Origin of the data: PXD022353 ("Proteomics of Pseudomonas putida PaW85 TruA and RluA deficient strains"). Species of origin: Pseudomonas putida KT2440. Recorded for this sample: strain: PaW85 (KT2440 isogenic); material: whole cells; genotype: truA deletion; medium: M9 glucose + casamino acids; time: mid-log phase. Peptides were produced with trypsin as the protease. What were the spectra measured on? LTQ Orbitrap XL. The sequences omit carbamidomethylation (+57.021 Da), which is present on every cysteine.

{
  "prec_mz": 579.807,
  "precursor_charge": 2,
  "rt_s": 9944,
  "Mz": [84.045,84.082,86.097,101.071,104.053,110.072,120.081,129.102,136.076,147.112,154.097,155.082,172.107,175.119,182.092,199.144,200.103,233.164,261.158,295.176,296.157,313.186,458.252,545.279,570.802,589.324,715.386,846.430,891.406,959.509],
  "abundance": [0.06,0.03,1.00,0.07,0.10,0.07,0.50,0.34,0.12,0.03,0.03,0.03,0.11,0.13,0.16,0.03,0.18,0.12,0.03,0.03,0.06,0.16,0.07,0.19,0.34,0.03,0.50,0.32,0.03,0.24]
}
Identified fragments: 175.119 (y1 +R), 458.252 (y3 +PW), 545.279 (y4 +S), 715.386 (y6 +GL), 846.430 (y7 +M), 959.509 (y8 +L), 200.103 (b2 +QA), 313.186 (b3 +L), 182.092 (b2-H2O), 295.176 (b3-H2O), 296.157 (b3-NH3), 101.071 (a1), 172.107 (a2), 570.802 (p-H2O(2+)), 84.045 (imm. Q-NH3), 86.097 (imm. L/I), 104.053 (imm. M)
Ranking: {"QALMGLSPWR": 0.99}
Elemental formula: C52H83N15O13S
Theoretical neutral mass: 1157.6015 Da
Matched intensity: 73%
Bonds covered: 6 of 9
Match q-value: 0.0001
Taxon: Pseudomonas putida
Measured neutral mass: 1157.599 Da